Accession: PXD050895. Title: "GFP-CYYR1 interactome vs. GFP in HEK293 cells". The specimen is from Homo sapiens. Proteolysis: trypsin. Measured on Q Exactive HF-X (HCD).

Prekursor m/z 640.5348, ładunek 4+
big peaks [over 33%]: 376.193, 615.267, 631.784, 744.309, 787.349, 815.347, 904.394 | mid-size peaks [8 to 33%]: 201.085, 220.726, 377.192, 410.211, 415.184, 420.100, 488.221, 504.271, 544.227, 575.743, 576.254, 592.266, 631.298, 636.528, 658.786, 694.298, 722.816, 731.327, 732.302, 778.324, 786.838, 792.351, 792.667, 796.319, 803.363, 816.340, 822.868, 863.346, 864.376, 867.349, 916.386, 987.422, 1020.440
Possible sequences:
1) DAGSRDEKAEAGEAGQATAEAECHR, probable, 90%
Modifications: none; Molecular formula: C99H159N35O43S; Monoisotopic mass: 2558.1052 Da; Precursor error: +1.9 ppm; Intensity explained: 33%; Backbone bonds with an ion: 10 of 24; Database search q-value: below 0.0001; Protein's organism: Homo sapiens
Marked peaks:
- y3, 415.18
- y4, 544.23
- y5, 615.27
- y6, 744.31
- y7, 815.35
- y8, 916.39
- y9, 987.42
- b13(2+), 658.79
- b14(2+), 694.30
- b15(2+), 722.82
- b16(2+), 786.84
- b16-17(2+), 778.32
- b18-17(2+), 864.38